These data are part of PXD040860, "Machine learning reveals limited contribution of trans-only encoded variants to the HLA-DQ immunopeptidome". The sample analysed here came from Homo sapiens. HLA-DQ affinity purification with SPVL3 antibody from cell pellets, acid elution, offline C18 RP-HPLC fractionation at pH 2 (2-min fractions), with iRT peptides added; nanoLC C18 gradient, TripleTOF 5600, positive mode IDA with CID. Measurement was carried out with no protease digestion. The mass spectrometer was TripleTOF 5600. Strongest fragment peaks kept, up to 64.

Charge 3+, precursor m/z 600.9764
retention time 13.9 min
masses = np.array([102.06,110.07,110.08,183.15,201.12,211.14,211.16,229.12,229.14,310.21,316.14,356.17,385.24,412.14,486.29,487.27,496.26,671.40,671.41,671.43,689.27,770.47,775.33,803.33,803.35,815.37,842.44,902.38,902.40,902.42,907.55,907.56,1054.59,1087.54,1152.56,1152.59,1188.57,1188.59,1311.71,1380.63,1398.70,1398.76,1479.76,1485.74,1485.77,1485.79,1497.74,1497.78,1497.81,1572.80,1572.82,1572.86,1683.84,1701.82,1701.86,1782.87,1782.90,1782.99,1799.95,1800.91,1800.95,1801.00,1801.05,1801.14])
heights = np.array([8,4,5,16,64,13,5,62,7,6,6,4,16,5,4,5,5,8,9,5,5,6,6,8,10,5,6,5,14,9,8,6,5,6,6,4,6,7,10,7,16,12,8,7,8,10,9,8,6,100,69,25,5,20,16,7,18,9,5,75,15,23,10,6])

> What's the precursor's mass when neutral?
1799.907 Da, where the mass equals 3 times (m/z − 1.00728).

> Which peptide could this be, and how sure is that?
VESSSGEAFHVGKTPIVG
Confidence: near certain, 99%

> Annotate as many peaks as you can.
- 385.24: y4
- 486.29: y5 +T
- 671.41: y7 +GK
- 770.47: y8 +V
- 907.55: y9 +H
- 1054.59: y10 +F
- 1311.71: y13 +GEA
- 1398.76: y14 +S
- 1485.77: y15 +S
- 1572.80: y16 +S
- 1701.86: y17 +E
- 229.12: b2 +VE
- 316.14: b3 +S
- 1683.84: y17-H2O
- 842.44: y17-H2O++
- 1398.70: b14-H2O
- 201.12: a2
- 1800.91: precursor
- 183.15: internal PI-CO
- 211.14: internal PI
- 310.21: internal PIV
- 356.17: internal AFH
- 102.06: imm E
- 110.07: imm H

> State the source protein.
Alpha-2-HS-glycoprotein (AHSG, P12763, Bos taurus), residues 321 to 338.

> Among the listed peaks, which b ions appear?
b2 and b3.